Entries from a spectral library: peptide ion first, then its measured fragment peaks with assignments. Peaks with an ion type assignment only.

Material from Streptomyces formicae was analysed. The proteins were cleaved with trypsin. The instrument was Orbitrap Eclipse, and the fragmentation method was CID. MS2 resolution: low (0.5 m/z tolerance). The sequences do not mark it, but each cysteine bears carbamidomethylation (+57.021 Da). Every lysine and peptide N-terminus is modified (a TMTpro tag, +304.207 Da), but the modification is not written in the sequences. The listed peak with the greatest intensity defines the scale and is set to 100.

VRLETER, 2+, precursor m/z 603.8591
175.13	9	y1
405.24	33	y3
406.22	3	y3 isotope
516.85	22	b6++
560.41	10	b2
594.83	70	parent-H2O++
647.39	7	y5
802.51	39	b4
903.55	3	b5
1004.63	9	a6
1015.62	4	b6-NH3
1032.63	100	b6
1033.57	18	b6 isotope
Probability: 0.90

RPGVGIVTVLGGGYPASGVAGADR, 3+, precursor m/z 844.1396
450.70	9	y10++
492.40	10	b7++
542.75	11	b8++
592.37	36	b9++
649.38	50	b10++
677.88	20	b11++
706.39	16	b12++
732.32	13	y8
733.30	7	y8 isotope
734.89	26	b13++
816.42	84	b14++
900.45	100	y10
901.36	47	y10 isotope
1022.06	7	b19++
1084.72	6	b8
1120.47	8	y12
1121.55	12	b22++
1177.58	13	y13
1178.51	17	b23++
1183.70	9	b9
1184.69	6	b9 isotope
1234.55	45	y14
1235.57	38	y14 isotope
1347.67	13	y15
1630.92	6	b14
Probability: 0.99

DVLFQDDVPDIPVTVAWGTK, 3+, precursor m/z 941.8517
451.27	25	y1
552.36	22	y2
591.34	15	y3-H2O
609.40	51	y3
610.39	15	y3 isotope
618.97	15	b8++
631.82	8	y9++
632.39	18	b3
777.43	11	y4-H2O
781.85	12	b11++
794.93	33	y12++
795.48	49	y4
796.52	15	y4 isotope
848.45	11	y5-H2O
866.53	27	y5
867.67	7	y5 isotope
979.55	8	b15++
1015.54	29	b16++
1108.48	21	b17++
1137.06	16	b18++
1137.58	14	b7
1187.57	13	b19++
1236.68	100	b8
1237.63	78	b8 isotope
1244.67	9	y9-H2O
1245.64	8	y9-H2O isotope
1262.68	27	y9
1263.71	26	y9 isotope
1561.80	55	b11
1588.04	5	y12
Probability: 0.99

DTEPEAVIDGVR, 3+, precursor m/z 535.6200
175.12	3	y1
329.71	5	y6++
331.19	20	y3
365.20	3	y7++
438.77	19	b5++
446.22	30	y4
447.25	6	y4 isotope
474.22	64	b6++
478.29	100	y9++
523.79	90	b7++
559.32	63	y5
560.26	11	y5 isotope
580.26	35	b8++
637.82	4	b9++
650.37	71	b3
651.29	15	b3 isotope
658.44	22	y6
659.42	6	y6 isotope
729.46	13	y7
876.39	6	b5
947.51	11	b6
948.42	4	b6 isotope
955.54	3	y9
1046.55	3	b7
Probability: 0.99